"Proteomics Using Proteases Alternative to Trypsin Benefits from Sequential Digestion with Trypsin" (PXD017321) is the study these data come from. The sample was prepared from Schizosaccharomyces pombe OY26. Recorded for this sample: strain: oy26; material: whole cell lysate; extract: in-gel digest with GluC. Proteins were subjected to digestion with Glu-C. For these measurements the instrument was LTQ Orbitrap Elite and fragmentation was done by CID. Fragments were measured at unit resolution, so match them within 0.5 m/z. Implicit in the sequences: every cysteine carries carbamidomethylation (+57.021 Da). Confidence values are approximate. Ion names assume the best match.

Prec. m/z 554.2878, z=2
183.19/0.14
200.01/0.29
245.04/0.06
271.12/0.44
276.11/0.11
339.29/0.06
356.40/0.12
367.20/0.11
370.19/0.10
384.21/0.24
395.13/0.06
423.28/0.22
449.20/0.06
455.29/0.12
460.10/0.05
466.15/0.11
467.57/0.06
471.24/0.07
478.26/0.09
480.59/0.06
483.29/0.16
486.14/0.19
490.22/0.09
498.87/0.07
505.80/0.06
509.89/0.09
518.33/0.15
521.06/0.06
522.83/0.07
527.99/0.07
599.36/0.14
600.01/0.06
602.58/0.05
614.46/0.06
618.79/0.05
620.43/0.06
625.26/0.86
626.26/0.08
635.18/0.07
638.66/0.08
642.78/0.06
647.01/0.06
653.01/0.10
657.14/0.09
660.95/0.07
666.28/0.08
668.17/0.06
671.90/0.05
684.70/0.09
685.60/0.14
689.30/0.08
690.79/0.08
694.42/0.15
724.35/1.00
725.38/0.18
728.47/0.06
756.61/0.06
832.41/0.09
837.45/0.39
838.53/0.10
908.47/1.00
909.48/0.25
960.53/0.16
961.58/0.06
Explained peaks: 276.11 y2 | 423.28 y3 | 625.26 y5 | 724.35 y6 | 837.45 y7 | 908.47 y8 | 200.01 b2 | 271.12 b3 | 384.21 b4 | 483.29 b5 | 832.41 b8 | 960.53 b9 | 509.89 y9-H2O^2 | 183.19 b2-NH3 | 367.20 b4-NH3 | 626.26 y5 iso1 | 725.38 y6 iso1 | 838.53 y7 iso1 | 909.48 y8 iso1 | 961.58 b9 iso1
What it could be: {"AQAIVSDFKE": 0.99}
PTMs: none; Precursor mass error: +0.2 ppm; Share of listed intensity explained: 62%; Bonds covered: 7 of 9; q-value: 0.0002; Protein match: Probable coatomer subunit zeta (ret3, O74891); Taxon: Schizosaccharomyces pombe; Residues the ladder does not order: A1-Q2, S6-D7